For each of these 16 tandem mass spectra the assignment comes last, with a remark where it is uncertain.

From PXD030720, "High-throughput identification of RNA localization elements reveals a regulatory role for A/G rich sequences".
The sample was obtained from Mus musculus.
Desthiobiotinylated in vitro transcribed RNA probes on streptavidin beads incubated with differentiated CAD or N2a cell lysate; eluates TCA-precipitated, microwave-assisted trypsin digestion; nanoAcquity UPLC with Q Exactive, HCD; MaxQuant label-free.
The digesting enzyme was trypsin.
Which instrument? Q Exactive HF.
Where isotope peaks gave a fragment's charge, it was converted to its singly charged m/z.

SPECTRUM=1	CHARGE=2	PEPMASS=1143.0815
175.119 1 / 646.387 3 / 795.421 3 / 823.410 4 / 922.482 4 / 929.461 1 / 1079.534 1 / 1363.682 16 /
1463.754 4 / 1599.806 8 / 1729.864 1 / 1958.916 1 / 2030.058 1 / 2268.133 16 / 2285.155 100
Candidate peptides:
- LAMLQEHVGNLGSSSDLASTVR (0.90)
Annotated peaks:
175.119 y1 +R
646.387 y6
1079.534 y11
1363.682 y14 +GNL
1599.806 y16 +HV
823.410 b7
922.482 b8 +V
795.421 a7
2285.155 p

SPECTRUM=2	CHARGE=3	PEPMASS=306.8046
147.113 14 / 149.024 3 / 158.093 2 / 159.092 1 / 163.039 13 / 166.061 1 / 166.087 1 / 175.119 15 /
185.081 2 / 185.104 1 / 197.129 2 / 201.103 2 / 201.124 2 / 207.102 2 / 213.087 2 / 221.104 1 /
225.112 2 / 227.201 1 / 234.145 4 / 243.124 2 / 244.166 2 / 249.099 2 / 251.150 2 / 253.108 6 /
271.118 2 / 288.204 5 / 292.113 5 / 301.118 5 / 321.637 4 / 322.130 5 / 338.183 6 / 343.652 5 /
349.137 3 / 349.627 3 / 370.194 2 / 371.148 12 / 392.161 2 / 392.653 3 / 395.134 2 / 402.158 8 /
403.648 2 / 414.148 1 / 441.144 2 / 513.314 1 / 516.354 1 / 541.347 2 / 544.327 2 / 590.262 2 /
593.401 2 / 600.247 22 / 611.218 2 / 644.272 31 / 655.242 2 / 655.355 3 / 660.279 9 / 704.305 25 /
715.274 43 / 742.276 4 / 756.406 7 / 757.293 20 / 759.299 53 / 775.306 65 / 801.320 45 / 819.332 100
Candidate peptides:
- VSM[+15.9949]HDEGK (0.40)
- other (0.60)
Annotated peaks:
147.113 y1 +K
819.332 y7
715.274 b6
801.320 y7-H2O
349.137 b6-H2O^2

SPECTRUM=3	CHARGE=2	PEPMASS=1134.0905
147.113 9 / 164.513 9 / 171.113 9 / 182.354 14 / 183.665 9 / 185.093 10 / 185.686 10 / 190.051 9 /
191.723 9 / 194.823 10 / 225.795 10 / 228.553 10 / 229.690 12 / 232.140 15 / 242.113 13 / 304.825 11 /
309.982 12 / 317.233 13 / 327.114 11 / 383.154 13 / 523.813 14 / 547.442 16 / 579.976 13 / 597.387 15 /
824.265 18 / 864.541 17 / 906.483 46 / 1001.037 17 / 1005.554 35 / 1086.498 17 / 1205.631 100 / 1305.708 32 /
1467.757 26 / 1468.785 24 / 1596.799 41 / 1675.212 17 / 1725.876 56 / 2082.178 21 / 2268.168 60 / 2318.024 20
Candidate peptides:
- AVTTGLQEYVEAVSFQHFIK (0.90)
Annotated peaks:
147.113 y1 +K
906.483 y7
1005.554 y8 +V
1205.631 y10 +EA
1467.757 y12 +YV
1596.799 y13 +E
171.113 b2 +AV

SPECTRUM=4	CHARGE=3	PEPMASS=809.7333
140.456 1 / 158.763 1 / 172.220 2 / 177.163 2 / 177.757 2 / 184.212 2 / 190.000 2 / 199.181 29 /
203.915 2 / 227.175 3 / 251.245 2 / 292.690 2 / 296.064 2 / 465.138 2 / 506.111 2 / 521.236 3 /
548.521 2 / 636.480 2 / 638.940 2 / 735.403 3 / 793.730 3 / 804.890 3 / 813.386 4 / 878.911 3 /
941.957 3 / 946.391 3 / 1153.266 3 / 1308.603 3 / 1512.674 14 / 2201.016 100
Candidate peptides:
- IISGSSGSLLSSGSQESDSSQSAKK (0.60)
- other (0.40)
Annotated peaks:
735.403 y7
1512.674 y15
813.386 y16^2 +L
941.957 y19^2 +GSL
2201.016 y23
227.175 b2 +II
199.181 a2

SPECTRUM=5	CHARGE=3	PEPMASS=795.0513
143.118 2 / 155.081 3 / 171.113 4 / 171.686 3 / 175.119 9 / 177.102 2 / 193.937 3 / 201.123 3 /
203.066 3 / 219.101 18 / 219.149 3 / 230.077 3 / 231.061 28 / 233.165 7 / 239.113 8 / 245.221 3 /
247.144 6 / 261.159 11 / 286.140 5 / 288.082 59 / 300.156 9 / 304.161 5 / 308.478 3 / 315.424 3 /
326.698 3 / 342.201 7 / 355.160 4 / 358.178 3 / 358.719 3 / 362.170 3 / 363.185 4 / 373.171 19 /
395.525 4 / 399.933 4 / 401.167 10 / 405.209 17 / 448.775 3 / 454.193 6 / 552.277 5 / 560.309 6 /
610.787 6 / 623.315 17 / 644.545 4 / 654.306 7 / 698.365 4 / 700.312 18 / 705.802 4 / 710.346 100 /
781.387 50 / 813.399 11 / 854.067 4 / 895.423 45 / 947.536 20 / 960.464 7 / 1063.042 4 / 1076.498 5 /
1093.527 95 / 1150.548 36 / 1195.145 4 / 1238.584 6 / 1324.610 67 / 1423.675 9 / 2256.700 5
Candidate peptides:
- DDGLADLLFVSSGPTNASAFTER (0.99)
Annotated peaks:
175.119 y1 +R
304.161 y2 +E
405.209 y3 +T
552.277 y4 +F
623.315 y5 +A
710.346 y6 +S
781.387 y7 +A
895.423 y8 +N
1093.527 y10 +PT
1150.548 y11 +G
1324.610 y13 +SS
1423.675 y14 +V
231.061 b2 +DD
288.082 b3 +G
401.167 b4 +L
700.312 b7 +ADL
813.399 b8 +L
960.464 b9 +F
1076.498 y10-NH3
454.193 b5-H2O
203.066 a2
373.171 a4
143.118 int. GL-CO
155.081 int. GP
171.113 int. GL
219.149 int. FV-CO
233.165 int. LF-CO
247.144 int. FV
261.159 int. LF
286.140 int. DGL
300.156 int. LAD
342.201 int. DLL

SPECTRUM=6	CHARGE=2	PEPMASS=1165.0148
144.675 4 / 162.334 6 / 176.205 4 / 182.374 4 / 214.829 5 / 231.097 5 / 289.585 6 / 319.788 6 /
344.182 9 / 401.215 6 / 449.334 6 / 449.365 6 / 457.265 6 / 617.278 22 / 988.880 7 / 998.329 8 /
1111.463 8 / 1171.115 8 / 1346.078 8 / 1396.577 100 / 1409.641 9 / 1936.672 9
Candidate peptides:
- TEIIEEAFPGMFMDTPEDEK (0.90)
Annotated peaks:
617.278 y5
1111.463 y9
1396.577 y12 +PGM
231.097 b2 +TE
344.182 b3 +I
457.265 b4 +I

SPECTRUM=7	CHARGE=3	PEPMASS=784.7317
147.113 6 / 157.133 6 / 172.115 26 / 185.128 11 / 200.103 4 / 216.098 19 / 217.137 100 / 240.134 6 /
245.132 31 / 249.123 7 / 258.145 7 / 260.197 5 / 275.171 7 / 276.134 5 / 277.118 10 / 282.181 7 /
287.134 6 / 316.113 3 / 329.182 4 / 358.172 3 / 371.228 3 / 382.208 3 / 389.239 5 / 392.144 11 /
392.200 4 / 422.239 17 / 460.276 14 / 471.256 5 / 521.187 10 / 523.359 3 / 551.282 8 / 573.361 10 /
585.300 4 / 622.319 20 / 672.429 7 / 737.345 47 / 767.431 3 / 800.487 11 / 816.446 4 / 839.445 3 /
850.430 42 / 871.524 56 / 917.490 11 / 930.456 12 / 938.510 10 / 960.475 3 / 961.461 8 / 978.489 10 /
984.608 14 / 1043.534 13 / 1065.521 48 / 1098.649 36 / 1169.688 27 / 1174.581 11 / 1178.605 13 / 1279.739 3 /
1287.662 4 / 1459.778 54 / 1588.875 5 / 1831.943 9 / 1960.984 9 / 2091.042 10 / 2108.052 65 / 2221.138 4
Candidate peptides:
- MIFEDEKPALLSQIDAEFQK (0.99)
Annotated peaks:
147.113 y1 +K
275.171 y2 +Q
422.239 y3 +F
551.282 y4 +E
622.319 y5 +A
737.345 y6 +D
850.430 y7 +I
978.489 y8 +Q
1065.521 y9 +S
1178.605 y10 +L
1459.778 y13 +PAL
1831.943 y16 +DEK
1960.984 y17 +E
2108.052 y18 +F
2221.138 y19 +I
245.132 b2 +MI
392.200 b3 +F
1174.581 b10
1287.662 b11 +L
258.145 y2-NH3
960.475 y8-H2O
961.461 y8-NH3
2091.042 y18-NH3
217.137 a2
157.133 int. AL-CO
185.128 int. AL
216.098 int. SQ
249.123 int. FE-CO
276.134 int. FQ
277.118 int. FE
282.181 int. PAL
316.113 int. DAE
329.182 int. LSQ
392.144 int. FED
521.187 int. FEDE

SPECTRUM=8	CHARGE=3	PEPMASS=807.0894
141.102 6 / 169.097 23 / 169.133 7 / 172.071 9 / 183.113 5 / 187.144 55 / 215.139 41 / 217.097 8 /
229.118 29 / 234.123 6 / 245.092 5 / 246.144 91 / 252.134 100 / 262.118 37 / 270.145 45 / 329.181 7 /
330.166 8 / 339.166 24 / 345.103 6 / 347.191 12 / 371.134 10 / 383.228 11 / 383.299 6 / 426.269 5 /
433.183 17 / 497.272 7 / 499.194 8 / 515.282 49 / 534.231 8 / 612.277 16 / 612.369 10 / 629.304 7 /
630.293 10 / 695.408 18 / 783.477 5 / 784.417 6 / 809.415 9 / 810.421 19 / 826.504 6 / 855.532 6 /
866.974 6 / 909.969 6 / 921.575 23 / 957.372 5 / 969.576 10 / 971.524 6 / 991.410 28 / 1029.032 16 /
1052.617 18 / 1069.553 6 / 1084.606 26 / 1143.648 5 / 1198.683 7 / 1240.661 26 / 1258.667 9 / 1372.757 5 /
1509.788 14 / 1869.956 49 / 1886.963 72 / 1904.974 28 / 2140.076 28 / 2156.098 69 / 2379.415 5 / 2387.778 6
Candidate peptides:
- LTQATSETKSLNRSLQQTQER (0.60)
- other (0.40)
Annotated peaks:
1904.974 y16
215.139 b2 +LT
515.282 b5 +QAT
1886.963 b17
497.272 b5-H2O
1869.956 b17-NH3
187.144 a2
329.181 int. SLQ

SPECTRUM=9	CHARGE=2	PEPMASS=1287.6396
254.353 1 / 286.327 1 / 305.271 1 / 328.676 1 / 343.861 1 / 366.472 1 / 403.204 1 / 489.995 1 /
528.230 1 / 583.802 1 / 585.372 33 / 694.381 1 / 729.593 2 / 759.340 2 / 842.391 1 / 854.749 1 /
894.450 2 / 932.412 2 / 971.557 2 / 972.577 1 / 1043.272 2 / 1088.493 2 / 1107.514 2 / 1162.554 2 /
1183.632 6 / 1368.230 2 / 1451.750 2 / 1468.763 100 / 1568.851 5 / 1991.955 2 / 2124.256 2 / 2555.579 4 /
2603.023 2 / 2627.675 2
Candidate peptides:
- FLQTEDSWVPTSPDTGLDPLTVR (0.60)
- other (0.40)
Annotated peaks:
585.372 y5
971.557 y9
1183.632 y11 +PD
1468.763 y14 +PTS
583.802 y11-NH3^2
1451.750 y14-NH3
1088.493 b9-H2O

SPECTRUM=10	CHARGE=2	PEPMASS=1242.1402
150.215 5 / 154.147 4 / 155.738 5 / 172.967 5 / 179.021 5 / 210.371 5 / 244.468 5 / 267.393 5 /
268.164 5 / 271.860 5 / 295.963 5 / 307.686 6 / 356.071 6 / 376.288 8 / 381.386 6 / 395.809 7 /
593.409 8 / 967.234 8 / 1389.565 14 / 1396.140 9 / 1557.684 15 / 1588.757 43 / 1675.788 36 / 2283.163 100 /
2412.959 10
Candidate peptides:
- VTPGILNLSPDNSAGDLLTTSQNR (0.60)
- other (0.40)
Annotated peaks:
1588.757 y15
1675.788 y16 +S
2283.163 y22
268.164 int. PGI

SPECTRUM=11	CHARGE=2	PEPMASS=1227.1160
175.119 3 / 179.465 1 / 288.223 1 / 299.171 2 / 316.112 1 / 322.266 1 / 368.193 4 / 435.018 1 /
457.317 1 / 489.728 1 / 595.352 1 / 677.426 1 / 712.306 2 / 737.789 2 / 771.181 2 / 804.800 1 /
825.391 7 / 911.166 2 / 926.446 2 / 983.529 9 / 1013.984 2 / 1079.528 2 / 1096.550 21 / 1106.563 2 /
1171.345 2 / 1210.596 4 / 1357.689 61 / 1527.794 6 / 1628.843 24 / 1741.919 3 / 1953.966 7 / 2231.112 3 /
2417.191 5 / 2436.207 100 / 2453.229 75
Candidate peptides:
- QMDVTHLTGLPYNPQGQGIVER (0.90)
Annotated peaks:
175.119 y1 +R
983.529 y9
1357.689 y12 +PYN
1527.794 y14 +GL
1628.843 y15 +T
1741.919 y16 +L
712.306 b6
825.391 b7 +L
926.446 b8 +T
1096.550 b10 +GL
1079.528 b10-NH3
2453.229 p
299.171 int. QGI

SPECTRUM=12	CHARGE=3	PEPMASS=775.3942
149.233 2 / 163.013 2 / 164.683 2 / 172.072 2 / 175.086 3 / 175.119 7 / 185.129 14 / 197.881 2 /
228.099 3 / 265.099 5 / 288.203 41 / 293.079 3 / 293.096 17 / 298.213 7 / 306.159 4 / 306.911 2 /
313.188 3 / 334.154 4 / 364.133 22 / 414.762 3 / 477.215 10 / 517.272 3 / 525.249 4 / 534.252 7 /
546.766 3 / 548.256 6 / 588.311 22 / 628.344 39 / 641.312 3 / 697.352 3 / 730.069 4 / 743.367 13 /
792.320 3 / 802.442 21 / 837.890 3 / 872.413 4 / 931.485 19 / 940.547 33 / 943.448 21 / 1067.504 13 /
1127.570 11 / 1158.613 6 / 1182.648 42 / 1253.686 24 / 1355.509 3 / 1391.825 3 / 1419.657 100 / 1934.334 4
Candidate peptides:
- NGTKPPLDEDVNLETIANDLR (0.90)
Annotated peaks:
175.119 y1 +R
288.203 y2 +L
517.272 y4 +ND
588.311 y5 +A
802.442 y7 +TI
931.485 y8 +E
1158.613 y10 +NL
172.072 b2 +NG
1067.504 b10
534.252 b10^2
697.352 b13^2 +VNL
525.249 b10-H2O^2

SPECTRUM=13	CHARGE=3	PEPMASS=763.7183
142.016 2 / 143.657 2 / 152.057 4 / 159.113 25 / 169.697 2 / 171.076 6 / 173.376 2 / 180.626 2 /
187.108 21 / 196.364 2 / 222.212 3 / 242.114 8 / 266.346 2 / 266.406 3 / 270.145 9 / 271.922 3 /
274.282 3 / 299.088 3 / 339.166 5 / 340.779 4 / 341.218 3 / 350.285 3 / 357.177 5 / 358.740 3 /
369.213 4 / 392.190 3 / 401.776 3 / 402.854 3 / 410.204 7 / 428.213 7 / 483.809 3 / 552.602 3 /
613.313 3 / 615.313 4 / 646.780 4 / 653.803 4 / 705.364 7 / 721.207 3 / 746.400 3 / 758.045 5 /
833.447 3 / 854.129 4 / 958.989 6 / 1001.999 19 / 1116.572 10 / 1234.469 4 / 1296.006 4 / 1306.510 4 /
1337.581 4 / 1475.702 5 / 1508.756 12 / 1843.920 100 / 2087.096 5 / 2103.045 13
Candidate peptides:
- VSSVRVQSGTWVGYQYPGYR (0.60)
- other (0.40)
Annotated peaks:
392.190 y6^2
958.989 y16^2
2103.045 y18 +SV
187.108 b2 +VS
159.113 a2
758.045 p-NH3^3

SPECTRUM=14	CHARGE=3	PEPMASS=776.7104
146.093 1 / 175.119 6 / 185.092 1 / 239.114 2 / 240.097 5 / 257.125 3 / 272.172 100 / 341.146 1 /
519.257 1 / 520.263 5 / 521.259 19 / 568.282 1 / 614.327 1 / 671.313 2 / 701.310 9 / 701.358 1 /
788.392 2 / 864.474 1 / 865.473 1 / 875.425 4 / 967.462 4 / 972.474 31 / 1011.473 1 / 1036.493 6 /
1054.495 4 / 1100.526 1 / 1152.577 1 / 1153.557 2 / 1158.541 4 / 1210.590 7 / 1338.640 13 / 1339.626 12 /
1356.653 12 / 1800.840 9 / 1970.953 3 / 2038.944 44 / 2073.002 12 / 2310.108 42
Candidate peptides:
- QQTSSRPQASVGEPSSSGLGDPR (0.99)
Annotated peaks:
175.119 y1 +R
272.172 y2 +P
614.327 y6
701.358 y7 +S
788.392 y8 +S
875.425 y9 +S
972.474 y10 +P
1158.541 y12 +GE
1970.953 y20
1100.526 y22^2 +QT
257.125 b2 +QQ
1356.653 b13
239.114 b2-H2O
240.097 b2-NH3
341.146 b3-NH3
671.313 b6-NH3
967.462 b9-NH3
1054.495 b10-NH3
1152.577 b11-H2O
1153.557 b11-NH3
1210.590 b12-NH3
1338.640 b13-H2O
1339.626 b13-NH3
2038.944 b21-H2O
185.092 int. PS

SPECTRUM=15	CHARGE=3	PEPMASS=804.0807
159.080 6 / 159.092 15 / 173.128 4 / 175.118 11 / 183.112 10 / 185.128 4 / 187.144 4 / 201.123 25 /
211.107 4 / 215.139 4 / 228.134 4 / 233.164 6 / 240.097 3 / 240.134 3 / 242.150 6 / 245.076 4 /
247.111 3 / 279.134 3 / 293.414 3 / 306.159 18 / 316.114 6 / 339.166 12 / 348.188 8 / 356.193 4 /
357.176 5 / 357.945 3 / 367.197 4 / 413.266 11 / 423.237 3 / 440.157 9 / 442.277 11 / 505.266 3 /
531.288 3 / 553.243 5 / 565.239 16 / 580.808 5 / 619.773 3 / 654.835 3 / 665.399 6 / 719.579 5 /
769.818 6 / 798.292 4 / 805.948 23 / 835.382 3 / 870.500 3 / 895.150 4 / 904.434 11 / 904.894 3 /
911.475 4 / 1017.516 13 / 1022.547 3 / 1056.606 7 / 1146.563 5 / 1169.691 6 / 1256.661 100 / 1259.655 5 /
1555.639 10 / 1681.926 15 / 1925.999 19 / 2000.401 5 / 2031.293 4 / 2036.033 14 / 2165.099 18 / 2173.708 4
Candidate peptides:
- EVQQDEALQLPHELDYLTIR (0.90)
Annotated peaks:
175.118 y1 +R
665.399 y5
1022.547 y8 +ELD
1256.661 y10 +PH
805.948 y13^2 +LQL
1681.926 y14 +A
1925.999 y16 +DE
357.176 b3 +EVQ
2036.033 y17-H2O
2165.099 y18-NH3
211.107 b2-H2O
339.166 b3-H2O
201.123 a2
185.128 int. AL
187.144 int. LT-CO
215.139 int. LT
228.134 int. VQ
242.150 int. LQ
245.076 int. DE
316.114 int. DEA
356.193 int. VQQ
505.266 int. LDYL

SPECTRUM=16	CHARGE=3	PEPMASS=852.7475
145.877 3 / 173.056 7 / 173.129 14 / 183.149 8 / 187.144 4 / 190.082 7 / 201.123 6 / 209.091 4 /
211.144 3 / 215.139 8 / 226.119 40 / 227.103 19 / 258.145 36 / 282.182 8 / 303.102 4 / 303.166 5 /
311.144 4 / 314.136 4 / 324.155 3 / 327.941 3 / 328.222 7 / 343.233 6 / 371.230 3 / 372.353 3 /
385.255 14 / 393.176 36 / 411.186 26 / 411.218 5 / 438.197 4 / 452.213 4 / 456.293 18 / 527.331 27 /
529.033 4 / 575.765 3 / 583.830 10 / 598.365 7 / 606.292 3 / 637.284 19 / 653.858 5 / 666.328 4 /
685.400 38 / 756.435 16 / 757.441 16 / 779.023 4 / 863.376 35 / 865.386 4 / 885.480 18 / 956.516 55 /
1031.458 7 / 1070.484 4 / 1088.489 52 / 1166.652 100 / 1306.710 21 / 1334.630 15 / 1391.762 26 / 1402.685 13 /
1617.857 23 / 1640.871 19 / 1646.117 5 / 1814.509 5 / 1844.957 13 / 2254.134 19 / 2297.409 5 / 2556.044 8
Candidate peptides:
- [+42.0106]-MEPPSEPEPEPQPLAEASAAAPLR (0.99)
Annotated peaks:
385.255 y3 +PLR
456.293 y4 +A
527.331 y5 +A
598.365 y6 +A
685.400 y7 +S
756.435 y8 +A
885.480 y9 +E
956.516 y10 +A
1166.652 y12 +PL
583.830 y12^2
1391.762 y14 +PQ
1617.857 y16 +PE
2254.134 y22
303.102 b2 +[+42.0106]-ME
183.149 int. PL-CO
209.091 int. EP-H2O
211.144 int. PL
226.119 int. PQ
227.103 int. EP
282.182 int. PLA
314.136 int. PSE
324.155 int. EPP
411.186 int. EPPS
452.213 int. PEPQ
637.284 int. PPSEPE